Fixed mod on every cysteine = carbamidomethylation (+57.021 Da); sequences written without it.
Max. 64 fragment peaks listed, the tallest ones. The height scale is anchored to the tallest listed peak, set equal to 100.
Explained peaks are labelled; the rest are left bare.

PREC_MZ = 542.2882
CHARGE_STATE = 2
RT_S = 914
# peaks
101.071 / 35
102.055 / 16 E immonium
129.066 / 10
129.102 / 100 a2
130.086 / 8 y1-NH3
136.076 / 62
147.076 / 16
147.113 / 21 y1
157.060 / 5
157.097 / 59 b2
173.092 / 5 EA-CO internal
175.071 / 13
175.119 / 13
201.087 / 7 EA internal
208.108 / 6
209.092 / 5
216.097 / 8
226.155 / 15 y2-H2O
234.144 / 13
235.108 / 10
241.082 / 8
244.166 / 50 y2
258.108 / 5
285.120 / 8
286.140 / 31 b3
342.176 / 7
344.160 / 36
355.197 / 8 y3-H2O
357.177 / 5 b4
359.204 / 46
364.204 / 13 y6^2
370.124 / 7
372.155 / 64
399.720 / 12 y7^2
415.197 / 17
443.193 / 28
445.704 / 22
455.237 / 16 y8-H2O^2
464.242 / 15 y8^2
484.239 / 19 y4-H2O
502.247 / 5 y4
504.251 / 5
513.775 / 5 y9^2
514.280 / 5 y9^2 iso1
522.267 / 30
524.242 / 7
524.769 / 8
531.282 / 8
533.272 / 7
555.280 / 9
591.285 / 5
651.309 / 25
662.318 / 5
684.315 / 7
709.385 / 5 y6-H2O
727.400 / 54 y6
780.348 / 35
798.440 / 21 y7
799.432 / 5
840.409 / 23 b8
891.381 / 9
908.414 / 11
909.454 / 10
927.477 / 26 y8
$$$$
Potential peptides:
1) GVEAPKEEPK, probability 99%
PTMs: none; Theoretical neutral mass: 1082.5608 Da; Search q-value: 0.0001; Order taken from the database: P5-K6

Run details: Sample species: Marchantia polymorpha. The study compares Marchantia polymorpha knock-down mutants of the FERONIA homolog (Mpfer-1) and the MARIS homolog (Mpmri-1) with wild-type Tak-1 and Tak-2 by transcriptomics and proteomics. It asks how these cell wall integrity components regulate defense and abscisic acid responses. Recorded for this sample: run type: fraction series; material: thallus with rhizoids; pooled conditions: Tak-1, Tak-2, Mpfer-1, Mpmri-1; extract: strong cation exchange fractionation; fraction: SCX fraction 5. Proteins were digested with trypsin. Instrument used: Q Exactive Plus. Fragmentation used: HCD.